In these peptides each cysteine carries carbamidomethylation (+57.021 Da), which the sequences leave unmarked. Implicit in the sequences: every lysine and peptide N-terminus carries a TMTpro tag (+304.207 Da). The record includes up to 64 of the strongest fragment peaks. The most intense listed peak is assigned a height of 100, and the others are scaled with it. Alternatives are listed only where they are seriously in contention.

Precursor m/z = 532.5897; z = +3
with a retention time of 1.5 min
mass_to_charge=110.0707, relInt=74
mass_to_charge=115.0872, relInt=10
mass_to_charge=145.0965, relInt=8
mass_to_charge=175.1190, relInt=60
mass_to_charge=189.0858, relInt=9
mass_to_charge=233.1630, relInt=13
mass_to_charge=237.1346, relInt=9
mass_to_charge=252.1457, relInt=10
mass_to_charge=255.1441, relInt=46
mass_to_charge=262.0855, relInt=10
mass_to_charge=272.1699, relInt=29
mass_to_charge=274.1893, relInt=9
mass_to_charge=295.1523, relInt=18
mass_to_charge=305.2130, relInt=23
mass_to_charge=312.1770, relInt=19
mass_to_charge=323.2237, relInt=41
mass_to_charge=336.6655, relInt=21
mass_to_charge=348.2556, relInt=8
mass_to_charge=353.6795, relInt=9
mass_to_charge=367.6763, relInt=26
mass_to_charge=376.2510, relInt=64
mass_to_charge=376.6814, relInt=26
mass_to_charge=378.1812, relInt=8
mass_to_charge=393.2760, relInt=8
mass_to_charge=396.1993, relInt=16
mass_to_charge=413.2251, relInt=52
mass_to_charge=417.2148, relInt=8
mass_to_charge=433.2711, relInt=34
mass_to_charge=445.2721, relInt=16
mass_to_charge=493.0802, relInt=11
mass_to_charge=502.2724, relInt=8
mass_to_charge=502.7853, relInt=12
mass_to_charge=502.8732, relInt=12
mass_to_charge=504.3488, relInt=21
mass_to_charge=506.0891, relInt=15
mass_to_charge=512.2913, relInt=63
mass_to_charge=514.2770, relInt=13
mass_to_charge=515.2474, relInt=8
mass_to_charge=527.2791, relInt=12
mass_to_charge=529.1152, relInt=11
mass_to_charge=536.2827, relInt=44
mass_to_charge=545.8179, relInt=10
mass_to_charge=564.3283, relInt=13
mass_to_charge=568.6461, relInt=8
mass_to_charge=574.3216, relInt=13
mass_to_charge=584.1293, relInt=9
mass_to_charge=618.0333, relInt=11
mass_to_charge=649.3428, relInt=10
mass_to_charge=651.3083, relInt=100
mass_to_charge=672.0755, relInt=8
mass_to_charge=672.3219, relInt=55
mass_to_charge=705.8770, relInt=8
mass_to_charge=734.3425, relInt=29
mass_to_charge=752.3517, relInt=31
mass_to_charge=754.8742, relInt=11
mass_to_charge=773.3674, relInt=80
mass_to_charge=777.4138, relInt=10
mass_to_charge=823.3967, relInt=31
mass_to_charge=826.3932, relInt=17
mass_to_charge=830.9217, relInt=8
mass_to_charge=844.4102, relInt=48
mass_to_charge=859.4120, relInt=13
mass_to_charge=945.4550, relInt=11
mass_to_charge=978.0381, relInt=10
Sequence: ACDTATCVTHR
Match probability: 99%
Competing matches: n/a
Mods: only the fixed ones | Chemical formula: C57[13C]7H107N19[15N]2O22S2 | Precursor mass error: -2.7 ppm | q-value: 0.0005 | Protein match: Calcitonin gene-related peptide 1 (CALCA, P06881) | Protein positions: 83-93 | Protein's organism: Homo sapiens
Fragment annotation:
y1	175.1190
y2	312.1770
y3	413.2251
y4	512.2913
y5	672.3219
y5 2+	336.6655
y6	773.3674
y7	844.4102
y8	945.4550
b1	376.2510
b2	536.2827
b3	651.3083
b4	752.3517
b5	823.3967
y2-NH3	295.1523
y3-NH3	396.1993
y6-H2O 2+	378.1812
y7-H2O	826.3932
b4-H2O	734.3425
a1	348.2556
internal TC	262.0855
imm H	110.0707
cleaved tag	305.2130

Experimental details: The sample comes from Homo sapiens. Digestion of the proteins employed trypsin. Mass spectrometer: Orbitrap Astral. Fragmentation method: HCD.